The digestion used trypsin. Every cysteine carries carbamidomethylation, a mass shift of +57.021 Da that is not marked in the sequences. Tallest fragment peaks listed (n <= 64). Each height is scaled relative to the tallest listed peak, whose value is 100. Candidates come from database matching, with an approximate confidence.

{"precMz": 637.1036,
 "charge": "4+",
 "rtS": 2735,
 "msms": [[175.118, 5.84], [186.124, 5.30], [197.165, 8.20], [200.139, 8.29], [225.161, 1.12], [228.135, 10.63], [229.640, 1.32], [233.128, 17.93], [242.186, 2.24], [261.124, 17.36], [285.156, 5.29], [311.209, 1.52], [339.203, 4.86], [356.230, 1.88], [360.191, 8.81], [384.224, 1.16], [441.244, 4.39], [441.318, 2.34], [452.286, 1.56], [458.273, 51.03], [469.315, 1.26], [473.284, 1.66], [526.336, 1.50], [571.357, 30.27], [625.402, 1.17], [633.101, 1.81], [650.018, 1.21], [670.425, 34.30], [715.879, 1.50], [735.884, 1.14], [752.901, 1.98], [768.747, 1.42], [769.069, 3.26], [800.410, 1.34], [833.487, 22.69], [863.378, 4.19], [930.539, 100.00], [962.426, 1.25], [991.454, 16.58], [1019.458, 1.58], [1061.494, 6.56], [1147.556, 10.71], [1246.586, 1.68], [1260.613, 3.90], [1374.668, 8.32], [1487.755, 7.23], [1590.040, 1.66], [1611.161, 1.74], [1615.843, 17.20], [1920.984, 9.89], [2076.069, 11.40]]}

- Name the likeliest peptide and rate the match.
  KINLGVGAYRDDQGKPYVLPSVR
Certainty: confident, 99%

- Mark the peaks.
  [(175.118, "y1"), (186.124, "int. GK"), (200.139, "int. IN-CO"), (225.161, "b2-NH3"), (228.135, "int. IN"), (229.640, "y4(2+)"), (233.128, "int. PY-CO"), (242.186, "b2"), (261.124, "int. PY"), (285.156, "int. NLG"), (339.203, "b3-NH3"), (356.230, "b3"), (360.191, "int. PYV"), (384.224, "int. NLGV"), (441.244, "y4-NH3"), (441.318, "a4"), (452.286, "b4-NH3"), (458.273, "y4"), (469.315, "b4"), (526.336, "b5"), (571.357, "y5"), (625.402, "b6"), (670.425, "y6"), (715.879, "b13(2+)"), (735.884, "b14-NH3(2+)"), (768.747, "y21(3+)"), (833.487, "y7"), (930.539, "y8"), (1487.755, "b14"), (1615.843, "b15"), (1920.984, "y17")]

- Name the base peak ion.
  The ion y8 gives the peak at m/z 930.539; it corresponds to the last 8 residues (PYVLPSVR), charge 1+.

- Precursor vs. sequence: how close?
  The calculated m/z is 637.1026, so the error is +1.6 ppm.

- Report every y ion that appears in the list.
  y1, y4, y5, y6, y7, y8, y17 and y21.

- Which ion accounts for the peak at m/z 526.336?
  m/z 526.336: b5, the first 5 residues (KINLG), charge 1+.